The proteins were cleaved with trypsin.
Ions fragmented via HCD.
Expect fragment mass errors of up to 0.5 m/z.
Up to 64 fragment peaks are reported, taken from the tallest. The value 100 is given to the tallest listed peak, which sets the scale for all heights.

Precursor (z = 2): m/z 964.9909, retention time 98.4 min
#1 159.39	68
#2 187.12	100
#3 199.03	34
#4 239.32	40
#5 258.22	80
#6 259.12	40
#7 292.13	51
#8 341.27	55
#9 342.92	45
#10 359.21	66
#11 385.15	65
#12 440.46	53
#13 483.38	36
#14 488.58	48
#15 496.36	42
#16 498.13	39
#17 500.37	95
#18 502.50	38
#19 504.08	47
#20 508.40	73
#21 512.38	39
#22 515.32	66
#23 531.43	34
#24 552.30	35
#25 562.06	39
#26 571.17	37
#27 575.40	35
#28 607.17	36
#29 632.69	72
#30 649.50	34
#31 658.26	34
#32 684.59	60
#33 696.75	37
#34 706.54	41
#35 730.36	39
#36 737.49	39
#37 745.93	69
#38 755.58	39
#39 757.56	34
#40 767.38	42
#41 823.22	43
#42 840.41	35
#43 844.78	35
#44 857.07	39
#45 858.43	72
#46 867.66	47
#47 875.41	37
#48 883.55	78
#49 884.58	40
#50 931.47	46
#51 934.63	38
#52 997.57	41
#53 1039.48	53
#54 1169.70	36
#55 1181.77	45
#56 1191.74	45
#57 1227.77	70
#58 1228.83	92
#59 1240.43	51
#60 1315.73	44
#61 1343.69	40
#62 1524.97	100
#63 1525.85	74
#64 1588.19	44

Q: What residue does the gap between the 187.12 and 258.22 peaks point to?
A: A gap of 71.10 fits alanine (A), residue mass 71.04.

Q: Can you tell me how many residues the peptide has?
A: 18 residues.

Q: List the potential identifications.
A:
* SVAFPSISTGVYGYPLDR	very high, 99%

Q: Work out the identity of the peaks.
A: 187.12 -> b2, 258.22 -> b3, 500.37 -> y4, 502.50 -> b5, 883.55 -> y7, 884.58 -> y7 isotope, 1039.48 -> y9, 1227.77 -> y11, 1524.97 -> y14, 1525.85 -> y14 isotope